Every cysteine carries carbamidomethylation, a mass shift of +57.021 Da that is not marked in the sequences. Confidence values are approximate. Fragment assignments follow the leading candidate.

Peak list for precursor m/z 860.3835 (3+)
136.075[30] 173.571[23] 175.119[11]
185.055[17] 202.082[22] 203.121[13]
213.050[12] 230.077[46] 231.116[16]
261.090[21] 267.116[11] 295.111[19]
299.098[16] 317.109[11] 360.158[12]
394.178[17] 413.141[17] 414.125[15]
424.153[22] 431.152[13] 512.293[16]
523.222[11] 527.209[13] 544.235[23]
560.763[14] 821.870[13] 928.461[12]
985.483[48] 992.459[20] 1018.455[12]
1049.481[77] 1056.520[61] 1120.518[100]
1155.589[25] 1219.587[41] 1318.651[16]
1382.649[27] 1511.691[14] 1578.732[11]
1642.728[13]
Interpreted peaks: 175.119 -> y1 +R, 512.293 -> y4 +SHL, 992.459 -> y8, 1049.481 -> y9 +G, 1120.518 -> y10 +A, 560.763 -> y10++, 1219.587 -> y11 +V, 1382.649 -> y12 +Y, 1511.691 -> y13 +E, 1642.728 -> y14 +M, 821.870 -> y14++, 1018.455 -> y17++ +YMV, 230.077 -> b2 +DN, 317.109 -> b3 +S, 431.152 -> b4 +N, 544.235 -> b5 +L, 928.461 -> y8-CH4SO, 985.483 -> y9-CH4SO, 1056.520 -> y10-CH4SO, 1155.589 -> y11-CH4SO, 1318.651 -> y12-CH4SO, 1578.732 -> y14-CH4SO, 213.050 -> b2-NH3, 299.098 -> b3-H2O, 413.141 -> b4-H2O, 414.125 -> b4-NH3, 527.209 -> b5-NH3, 202.082 -> a2, 203.121 -> internal MV-CO, 231.116 -> internal MV, 261.090 -> internal ME, 267.116 -> internal YM-CO, 295.111 -> internal YM, 360.158 -> internal VME, 394.178 -> internal YMV, 424.153 -> internal MEY, 523.222 -> internal VMEY, 136.075 -> imm Y
Best candidate: DNSNLYMVMEYVAGGEM(ox)FSHLR
How sure: 99%
PTMs: oxidation on M17
Precursor error: -0.2 ppm
Intensity explained: 96%
Measured neutral mass: 2578.129 Da

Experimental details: The study covers Escherichia coli and Homo sapiens. Conditions of this sample: material: purified recombinant PKA catalytic subunit; genotype: PKAc W196G; method: nano-LC C18, Orbitrap Fusion, HCD DDA.